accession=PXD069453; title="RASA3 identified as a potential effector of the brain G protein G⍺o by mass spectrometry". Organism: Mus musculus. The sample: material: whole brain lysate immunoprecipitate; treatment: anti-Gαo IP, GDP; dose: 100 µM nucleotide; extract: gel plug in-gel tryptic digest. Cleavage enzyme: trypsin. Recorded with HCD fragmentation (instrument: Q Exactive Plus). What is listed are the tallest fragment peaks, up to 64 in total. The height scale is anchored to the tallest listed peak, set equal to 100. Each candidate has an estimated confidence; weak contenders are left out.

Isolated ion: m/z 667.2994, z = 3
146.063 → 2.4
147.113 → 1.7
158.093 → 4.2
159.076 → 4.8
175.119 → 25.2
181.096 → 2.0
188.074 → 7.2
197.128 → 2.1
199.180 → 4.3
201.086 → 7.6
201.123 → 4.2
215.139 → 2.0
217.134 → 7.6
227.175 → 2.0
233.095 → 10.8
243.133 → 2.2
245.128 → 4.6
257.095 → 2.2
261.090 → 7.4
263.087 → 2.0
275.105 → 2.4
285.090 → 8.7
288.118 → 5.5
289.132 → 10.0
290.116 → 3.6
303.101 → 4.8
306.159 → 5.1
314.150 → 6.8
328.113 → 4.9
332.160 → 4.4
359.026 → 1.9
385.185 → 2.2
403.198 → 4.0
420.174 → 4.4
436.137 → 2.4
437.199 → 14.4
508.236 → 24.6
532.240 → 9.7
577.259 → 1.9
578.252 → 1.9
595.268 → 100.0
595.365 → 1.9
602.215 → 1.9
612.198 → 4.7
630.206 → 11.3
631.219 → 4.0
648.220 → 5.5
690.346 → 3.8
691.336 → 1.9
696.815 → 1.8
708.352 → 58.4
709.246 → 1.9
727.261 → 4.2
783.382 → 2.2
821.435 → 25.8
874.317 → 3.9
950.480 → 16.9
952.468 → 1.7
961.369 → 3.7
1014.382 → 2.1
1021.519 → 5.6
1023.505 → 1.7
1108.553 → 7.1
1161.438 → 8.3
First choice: (+26.02)-M(+15.99)EDTEPFSAELLSAMMR (prob. 85%)
Calculated mass: 1998.8737 Da | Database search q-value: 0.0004 | Source protein: Guanine nucleotide-binding protein G(o) subunit alpha (Gnao1, P18872) | Position in protein: 114-130 | Protein's organism: Mus musculus | Order not shown by the fragments: M1-E2, D3-E5, P6-F7
Fragment annotation: 175.119 -> y1, 306.159 -> y2, 437.199 -> y3, 508.236 -> y4, 595.268 -> y5, 708.352 -> y6, 821.435 -> y7, 950.480 -> y8, 1021.519 -> y9, 1108.553 -> y10, 303.101 -> b2, 648.220 -> b5, 158.093 -> y1-NH3, 289.132 -> y2-NH3, 420.174 -> y3-NH3, 577.259 -> y5-H2O, 690.346 -> y6-H2O, 285.090 -> b2-H2O, 630.206 -> b5-H2O, 727.261 -> b6-H2O, 1161.438 -> b10-H2O, 146.063 -> a1, 275.105 -> a2, 159.076 -> internal-SA, 199.180 -> internal-LL-CO, 201.086 -> internal-AE, 201.123 -> internal-LS, 215.139 -> internal-EL-CO, 217.134 -> internal-PF-CO, 227.175 -> internal-LL, 243.133 -> internal-EL, 245.128 -> internal-PF, 263.087 -> internal-MM, 288.118 -> internal-SAE, 290.116 -> internal-SAM, 314.150 -> internal-PFS-H2O, 332.160 -> internal-PFS, 403.198 -> internal-PFSA, 532.240 -> internal-PFSAE